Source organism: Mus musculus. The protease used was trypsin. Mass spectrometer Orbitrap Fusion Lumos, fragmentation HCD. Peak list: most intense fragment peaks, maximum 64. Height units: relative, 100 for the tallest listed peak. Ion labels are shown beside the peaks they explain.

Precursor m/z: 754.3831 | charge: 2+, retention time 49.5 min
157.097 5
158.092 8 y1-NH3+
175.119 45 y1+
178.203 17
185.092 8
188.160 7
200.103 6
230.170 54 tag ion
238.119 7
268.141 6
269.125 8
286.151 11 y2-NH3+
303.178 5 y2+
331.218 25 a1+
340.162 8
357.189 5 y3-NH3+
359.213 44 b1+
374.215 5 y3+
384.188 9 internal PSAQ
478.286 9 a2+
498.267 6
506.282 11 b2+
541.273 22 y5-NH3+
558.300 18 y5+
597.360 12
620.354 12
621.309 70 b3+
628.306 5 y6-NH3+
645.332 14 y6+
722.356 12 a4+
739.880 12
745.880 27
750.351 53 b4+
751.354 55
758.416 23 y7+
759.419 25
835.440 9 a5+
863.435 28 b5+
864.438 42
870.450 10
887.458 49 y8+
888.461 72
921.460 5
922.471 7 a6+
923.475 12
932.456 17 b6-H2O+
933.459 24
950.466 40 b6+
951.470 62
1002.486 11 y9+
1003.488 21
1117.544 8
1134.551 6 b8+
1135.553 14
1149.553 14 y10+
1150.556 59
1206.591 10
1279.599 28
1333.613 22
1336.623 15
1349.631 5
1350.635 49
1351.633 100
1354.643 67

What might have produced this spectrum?
  [TMT6plex]-EFDELSPSAQR (99%)

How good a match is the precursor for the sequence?
The error is -0.1 ppm, given a calculated m/z of 754.3831.